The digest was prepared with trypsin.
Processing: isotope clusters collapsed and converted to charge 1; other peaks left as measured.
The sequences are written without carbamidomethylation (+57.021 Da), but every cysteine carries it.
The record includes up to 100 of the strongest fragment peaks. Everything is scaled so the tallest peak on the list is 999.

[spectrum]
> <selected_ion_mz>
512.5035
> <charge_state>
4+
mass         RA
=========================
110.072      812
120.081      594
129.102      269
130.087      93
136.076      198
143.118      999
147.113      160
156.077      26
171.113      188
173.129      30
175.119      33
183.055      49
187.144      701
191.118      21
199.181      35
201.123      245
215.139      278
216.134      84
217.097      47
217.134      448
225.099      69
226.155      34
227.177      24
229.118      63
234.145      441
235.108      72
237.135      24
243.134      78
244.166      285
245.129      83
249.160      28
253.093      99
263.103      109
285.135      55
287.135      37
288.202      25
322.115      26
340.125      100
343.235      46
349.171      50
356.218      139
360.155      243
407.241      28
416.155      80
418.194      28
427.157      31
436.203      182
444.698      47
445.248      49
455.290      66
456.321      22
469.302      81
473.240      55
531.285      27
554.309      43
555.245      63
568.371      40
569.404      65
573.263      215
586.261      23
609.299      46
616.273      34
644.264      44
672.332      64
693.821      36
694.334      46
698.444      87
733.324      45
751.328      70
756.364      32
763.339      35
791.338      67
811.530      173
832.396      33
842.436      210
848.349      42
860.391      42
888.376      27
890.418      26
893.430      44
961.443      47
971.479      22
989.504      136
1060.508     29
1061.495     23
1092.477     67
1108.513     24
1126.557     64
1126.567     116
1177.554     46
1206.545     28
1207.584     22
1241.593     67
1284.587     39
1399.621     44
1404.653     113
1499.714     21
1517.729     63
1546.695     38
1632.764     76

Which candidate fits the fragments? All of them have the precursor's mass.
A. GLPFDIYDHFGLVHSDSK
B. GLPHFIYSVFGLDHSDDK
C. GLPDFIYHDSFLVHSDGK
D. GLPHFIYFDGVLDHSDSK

The peptide is GLPFDIYDHFGLVHSDSK (A). Matched b and y ion counts: 16 for A, 4 for B, 8 for C and 8 for D.

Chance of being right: 99%
Fragment annotation: 147.113 = y1, 234.145 = y2, 349.171 = y3, 436.203 = y4, 573.263 = y5, 287.135 = y5++, 672.332 = y6, 842.436 = y8, 989.504 = y9, 1126.567 = y10, 1241.593 = y11, 1404.653 = y12, 1517.729 = y13, 1632.764 = y14, 890.418 = y15++, 171.113 = b2, 129.102 = y1-H2O, 130.087 = y1-NH3, 216.134 = y2-H2O, 418.194 = y4-H2O, 693.821 = y12-H2O++, 1499.714 = y13-H2O, 143.118 = a2, 201.123 = int. DI-CO, 217.134 = int. PF-CO, 225.099 = int. HS, 229.118 = int. DI, 235.108 = int. FD-CO, 237.135 = int. VH, 245.129 = int. PF, 253.093 = int. DH, 263.103 = int. FD, 285.135 = int. HF, 322.115 = int. HSD-H2O, 340.125 = int. HSD, 360.155 = int. PFD, 407.241 = int. GLVH, 416.155 = int. YDH, 427.157 = int. HSDS, 473.240 = int. LPFD, 751.328 = int. PFDIYD, 110.072 = H immonium, 120.081 = F immonium, 136.076 = Y immonium